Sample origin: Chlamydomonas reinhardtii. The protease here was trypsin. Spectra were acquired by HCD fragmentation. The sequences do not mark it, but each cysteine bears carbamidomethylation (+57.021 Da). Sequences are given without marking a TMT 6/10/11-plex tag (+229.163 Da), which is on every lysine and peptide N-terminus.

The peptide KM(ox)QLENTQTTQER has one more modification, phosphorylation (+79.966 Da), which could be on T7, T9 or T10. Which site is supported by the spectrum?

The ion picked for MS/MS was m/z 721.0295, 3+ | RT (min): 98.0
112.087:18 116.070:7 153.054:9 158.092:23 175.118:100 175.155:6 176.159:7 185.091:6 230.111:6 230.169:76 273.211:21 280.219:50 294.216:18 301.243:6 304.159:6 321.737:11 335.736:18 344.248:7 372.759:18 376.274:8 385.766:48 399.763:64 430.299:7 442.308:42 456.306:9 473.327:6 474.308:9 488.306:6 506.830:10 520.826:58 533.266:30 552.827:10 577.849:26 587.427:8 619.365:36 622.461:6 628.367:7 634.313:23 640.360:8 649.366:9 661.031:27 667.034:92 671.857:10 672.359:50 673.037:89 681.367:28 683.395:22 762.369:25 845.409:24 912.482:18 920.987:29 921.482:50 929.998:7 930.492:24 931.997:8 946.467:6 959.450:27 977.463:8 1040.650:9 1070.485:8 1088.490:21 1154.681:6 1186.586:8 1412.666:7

The peptide is KM(ox)QLENT(ph)QTTQER; the site is T7. The ion evidence from y5 at 634.313 and y6 at 762.369 matches a modified T7 and not a modification on T9. y4 at 533.266, y5 at 634.313 and y6 at 762.369: consistent with T7, not with T10.

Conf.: very high
Assignments: imm. R-NH3 112.087, y1-NH3 158.092, y1 175.118, intact tag 230.169, b1²⁺ 294.216, y2 304.159, b4²⁺ 488.306, y4 533.266, b5²⁺ 552.827, b1 587.427, y5 634.313, y6 762.369, y7-H3PO4 845.409, y8-H3PO4 959.450, b5-CH4SO 1040.650, y9-H3PO4 1088.490